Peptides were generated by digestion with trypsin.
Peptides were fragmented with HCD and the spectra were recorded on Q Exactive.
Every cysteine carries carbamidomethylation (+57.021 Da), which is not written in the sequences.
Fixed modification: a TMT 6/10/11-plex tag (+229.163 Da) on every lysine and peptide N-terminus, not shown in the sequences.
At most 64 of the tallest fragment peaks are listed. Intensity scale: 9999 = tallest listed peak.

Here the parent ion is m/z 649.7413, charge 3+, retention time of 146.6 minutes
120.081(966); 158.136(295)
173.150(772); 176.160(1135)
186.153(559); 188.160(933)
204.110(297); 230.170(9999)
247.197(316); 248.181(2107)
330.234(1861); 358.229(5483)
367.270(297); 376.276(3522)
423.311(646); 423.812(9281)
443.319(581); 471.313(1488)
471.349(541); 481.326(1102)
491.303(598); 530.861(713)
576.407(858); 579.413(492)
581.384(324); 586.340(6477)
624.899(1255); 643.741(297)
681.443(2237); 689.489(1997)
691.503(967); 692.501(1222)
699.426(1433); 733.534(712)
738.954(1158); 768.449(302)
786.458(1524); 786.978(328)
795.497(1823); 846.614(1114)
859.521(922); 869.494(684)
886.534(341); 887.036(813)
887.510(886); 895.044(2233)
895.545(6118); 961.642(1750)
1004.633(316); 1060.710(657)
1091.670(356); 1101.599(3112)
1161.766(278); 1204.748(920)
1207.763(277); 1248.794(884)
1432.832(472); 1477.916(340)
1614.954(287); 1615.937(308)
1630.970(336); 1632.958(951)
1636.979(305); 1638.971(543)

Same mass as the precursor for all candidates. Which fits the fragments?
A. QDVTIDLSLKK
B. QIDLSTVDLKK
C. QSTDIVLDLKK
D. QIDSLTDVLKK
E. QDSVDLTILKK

Option: B; peptide: QIDLSTVDLKK.

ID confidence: confident
Identified fragments:
230.17  tag ion
423.81  y3^2
586.34  b3
358.23  b1
376.28  y1
1101.60  b8
681.44  y8^2
330.23  a1
795.50  y10^2
961.64  y4
786.46  b5
471.31  b2
699.43  b4
624.90  y7^2
738.95  y9^2
846.61  y3
481.33  y4^2
887.51  b6
1248.79  y7
530.86  y5^2
733.53  y2
869.49  b6-H2O
1060.71  y5
443.32  a2
471.35  int LK
786.98  y10-NH3^2
581.38  y6^2
768.45  b5-H2O
367.27  y2^2
643.74  precursor-H2O^3
1161.77  y6